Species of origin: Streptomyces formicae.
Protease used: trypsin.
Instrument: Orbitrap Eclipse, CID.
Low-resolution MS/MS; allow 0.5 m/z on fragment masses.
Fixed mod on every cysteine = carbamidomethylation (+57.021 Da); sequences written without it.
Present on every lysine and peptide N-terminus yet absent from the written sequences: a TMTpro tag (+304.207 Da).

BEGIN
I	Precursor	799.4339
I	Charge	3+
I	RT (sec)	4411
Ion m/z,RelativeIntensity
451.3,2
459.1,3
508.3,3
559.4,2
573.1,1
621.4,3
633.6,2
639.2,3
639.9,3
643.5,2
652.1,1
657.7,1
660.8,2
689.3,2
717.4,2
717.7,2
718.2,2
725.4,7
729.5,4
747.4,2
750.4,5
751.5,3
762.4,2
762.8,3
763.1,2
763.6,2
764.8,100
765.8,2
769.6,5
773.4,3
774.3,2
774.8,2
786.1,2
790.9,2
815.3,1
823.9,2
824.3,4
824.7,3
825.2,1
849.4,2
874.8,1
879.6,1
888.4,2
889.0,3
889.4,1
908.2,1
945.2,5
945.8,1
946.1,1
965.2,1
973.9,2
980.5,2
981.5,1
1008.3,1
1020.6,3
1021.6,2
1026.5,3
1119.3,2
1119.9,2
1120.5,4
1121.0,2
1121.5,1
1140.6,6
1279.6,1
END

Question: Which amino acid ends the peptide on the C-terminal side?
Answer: It is lysine (K).

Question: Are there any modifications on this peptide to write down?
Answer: Negative.

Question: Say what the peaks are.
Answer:
451.3,y(1)
508.3,y(2)
621.4,y(3)
750.4,y(4)
1020.6,y(7)
639.2,b(8)++
717.4,b(10)++
823.9,b(12)++
888.4,b(13)++
751.5,y(4) isotope

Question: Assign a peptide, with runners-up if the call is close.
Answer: TFQAIDHCVGNVELGK - 99%